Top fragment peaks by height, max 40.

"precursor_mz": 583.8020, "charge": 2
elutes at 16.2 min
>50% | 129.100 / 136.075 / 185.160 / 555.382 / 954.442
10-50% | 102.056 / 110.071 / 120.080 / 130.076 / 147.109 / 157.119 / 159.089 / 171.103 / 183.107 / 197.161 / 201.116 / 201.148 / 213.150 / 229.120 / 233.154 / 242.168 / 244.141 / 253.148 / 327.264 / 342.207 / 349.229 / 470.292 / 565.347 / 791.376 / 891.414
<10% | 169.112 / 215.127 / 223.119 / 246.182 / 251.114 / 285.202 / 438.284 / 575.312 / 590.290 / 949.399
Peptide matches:
- LVYSEDDVVK [probable, 85%]
- other [outside chance, 15%]
Mods: none | Elemental formula: C52H83N11O19 | Theoretical neutral mass: 1165.5867 Da | Matched intensity: 18% | Bond coverage: 4 of 9 | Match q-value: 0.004 | Order taken from the database: L1-V2, S4-E5, D6-V8, V9-K10
Ions assigned: 102.056 (Imm-E), 136.075 (Imm-Y), 246.182 (y2), 575.312 (y5), 791.376 (y7), 954.442 (y8)

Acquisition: The protein sample was treated with trypsin for digestion.